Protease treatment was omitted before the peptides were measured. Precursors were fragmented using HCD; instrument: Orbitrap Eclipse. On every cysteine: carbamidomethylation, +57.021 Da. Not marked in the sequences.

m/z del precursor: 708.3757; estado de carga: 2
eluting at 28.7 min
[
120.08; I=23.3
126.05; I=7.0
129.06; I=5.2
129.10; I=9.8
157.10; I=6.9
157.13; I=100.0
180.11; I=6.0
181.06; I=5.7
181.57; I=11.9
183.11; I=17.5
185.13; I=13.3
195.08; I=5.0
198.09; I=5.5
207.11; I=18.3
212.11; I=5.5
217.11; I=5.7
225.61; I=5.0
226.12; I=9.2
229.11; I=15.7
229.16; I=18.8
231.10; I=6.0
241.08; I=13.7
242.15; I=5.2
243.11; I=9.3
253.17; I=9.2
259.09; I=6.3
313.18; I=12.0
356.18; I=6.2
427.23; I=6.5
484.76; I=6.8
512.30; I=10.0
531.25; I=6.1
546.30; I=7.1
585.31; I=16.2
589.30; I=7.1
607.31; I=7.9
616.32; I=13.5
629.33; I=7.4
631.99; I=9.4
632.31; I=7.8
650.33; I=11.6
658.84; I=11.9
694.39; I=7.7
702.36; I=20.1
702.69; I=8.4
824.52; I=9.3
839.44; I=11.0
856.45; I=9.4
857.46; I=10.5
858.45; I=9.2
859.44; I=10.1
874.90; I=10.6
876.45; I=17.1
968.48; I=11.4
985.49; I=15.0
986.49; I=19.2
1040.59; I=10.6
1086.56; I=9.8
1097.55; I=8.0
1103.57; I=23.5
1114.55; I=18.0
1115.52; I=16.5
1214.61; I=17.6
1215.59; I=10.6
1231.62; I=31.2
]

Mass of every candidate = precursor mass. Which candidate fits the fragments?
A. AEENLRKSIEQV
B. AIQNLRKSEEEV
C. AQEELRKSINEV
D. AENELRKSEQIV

B

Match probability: 99%
Matched peaks: 157.13 [a2], 185.13 [b2], 229.11 [y2-H2O], 313.18 [b3], 427.23 [b4], 512.30 [int(QNLR)], 585.31 [b10²⁺], 607.31 [y10-H2O²⁺], 616.32 [y10²⁺], 824.52 [b7], 858.45 [y7-H2O], 876.45 [y7], 1040.59 [b9], 1086.56 [y9-NH3], 1103.57 [y9], 1214.61 [y10-NH3], 1231.62 [y10]